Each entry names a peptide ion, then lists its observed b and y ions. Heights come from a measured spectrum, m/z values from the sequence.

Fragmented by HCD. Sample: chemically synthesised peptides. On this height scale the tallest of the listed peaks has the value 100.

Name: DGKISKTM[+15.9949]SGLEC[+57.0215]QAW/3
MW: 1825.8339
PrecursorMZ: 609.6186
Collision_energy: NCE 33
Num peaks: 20
173.056 2 b2
205.097 100 y1
276.134 34 y2
301.151 14 b3
414.235 23 b4
439.226 1 b8^2+
482.742 1 b9^2+
501.267 11 b5
511.253 6 b10^2+
567.795 22 b11^2+
629.362 4 b6
632.316 40 b12^2+
712.331 11 b13^2+
730.409 2 b7
776.361 8 b14^2+
811.879 4 b15^2+
877.445 2 b8
964.477 2 b9
1134.582 2 b11
1263.625 3 b12

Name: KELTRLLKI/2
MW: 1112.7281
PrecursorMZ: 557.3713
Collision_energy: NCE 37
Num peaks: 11
132.102 12 y1
258.145 9 b2
260.197 26 y2
371.229 8 b3
371.235 8 b6^2+
628.378 9 b5
741.462 12 b6
743.514 37 y6
854.546 73 b7
856.598 76 y7
985.640 100 y8

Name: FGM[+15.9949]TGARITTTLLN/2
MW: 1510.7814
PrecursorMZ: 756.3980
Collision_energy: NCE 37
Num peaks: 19
133.061 100 y1
205.097 18 b2
246.145 56 y2
352.133 19 b3
359.229 3 y3
369.174 6 b7^2+
425.716 5 b8^2+
453.180 5 b4
476.239 16 b9^2+
526.763 3 b10^2+
737.340 13 b7
850.424 14 b8
951.472 15 b9
1052.519 11 b10
1059.616 6 y10
1153.567 37 b11
1160.663 6 y11
1266.651 28 b12
1379.735 3 b13

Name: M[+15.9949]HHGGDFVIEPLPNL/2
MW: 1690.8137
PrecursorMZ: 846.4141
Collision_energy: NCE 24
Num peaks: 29
132.102 1 y1
246.145 4 y2
285.102 1 b2
343.198 100 y3
399.653 1 b7^2+
422.160 1 b3
449.187 1 b8^2+
456.282 2 y4
479.182 1 b4
505.729 2 b9^2+
536.203 1 b5
553.334 21 y5
570.251 5 b10^2+
618.777 7 b11^2+
651.230 2 b6
675.319 5 b12^2+
682.377 6 y6
723.845 2 b13^2+
780.867 3 b14^2+
795.461 1 y7
798.299 2 b7
894.529 1 y8
897.367 7 b8
1010.451 10 b9
1041.598 1 y9
1139.494 25 b10
1236.547 1 b11
1349.631 42 b12
1407.727 1 y13

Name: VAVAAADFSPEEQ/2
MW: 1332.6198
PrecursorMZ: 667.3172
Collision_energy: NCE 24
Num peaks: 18
147.076 100 y1
171.113 15 b2
270.181 16 b3
276.119 21 y2
341.218 10 b4
412.255 17 b5
483.293 20 b6
502.214 75 y4
589.246 29 y5
598.320 12 b7
745.388 19 b8
832.420 28 b9
851.342 7 y7
922.379 5 y8
993.416 6 y9
1058.515 15 b11
1064.453 5 y10
1187.558 29 b12

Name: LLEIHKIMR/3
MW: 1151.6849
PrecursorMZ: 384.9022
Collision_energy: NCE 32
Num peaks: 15
175.119 32 y1
227.175 6 b2
274.173 1 y4^2+
306.159 15 y2
342.702 100 y5^2+
356.218 2 b3
399.244 24 y6^2+
419.243 55 y3
463.766 15 y7^2+
520.308 27 y8^2+
547.338 90 y4
684.397 51 y5
734.456 1 b6
797.481 17 y6
926.524 4 y7

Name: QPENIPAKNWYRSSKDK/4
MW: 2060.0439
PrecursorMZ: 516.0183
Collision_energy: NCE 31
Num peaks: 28
147.113 20 y1
226.119 2 b2
262.140 8 y2
390.235 1 y3
395.200 2 y9^3+
437.898 3 y10^3+
442.235 5 y7^2+
461.577 3 y11^3+
469.204 1 b4
493.928 100 y12^3+
531.623 13 y13^3+
535.275 14 y8^2+
557.946 1 b14^3+
569.637 7 y14^3+
592.296 28 y9^2+
600.644 7 b15^3+
612.651 18 y15^3+
638.987 21 b16^3+
645.002 6 y16^3+
656.344 23 y10^2+
691.862 25 y11^2+
720.400 2 y6
740.389 95 y12^2+
796.931 2 y13^2+
836.416 2 b14^2+
883.463 1 y7
1069.542 1 y8
1183.585 2 y9

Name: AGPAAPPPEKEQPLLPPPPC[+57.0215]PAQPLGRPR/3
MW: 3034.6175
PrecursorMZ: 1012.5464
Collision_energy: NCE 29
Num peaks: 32
129.066 1 b2
175.119 3 y1
226.119 31 b3
272.172 5 y2
297.156 55 b4
348.219 1 y6^2+
368.193 100 b5
465.246 17 b6
496.293 3 y9^2+
562.298 3 b7
673.362 8 y12^2+
695.431 3 y6
721.888 7 y13^2+
770.414 56 y14^2+
826.956 3 y15^2+
932.025 13 y17^2+
991.580 2 y9
996.054 5 y18^2+
1060.575 2 y19^2+
1124.623 4 y20^2+
1173.590 2 b12
1237.670 8 y22^2+
1248.663 3 y11
1286.197 16 y23^2+
1334.723 70 y24^2+
1345.716 3 y12
1370.242 4 y25^2+
1383.727 3 b14
1405.760 3 y26^2+
1442.769 3 y13
1496.811 5 b15
1539.821 7 y14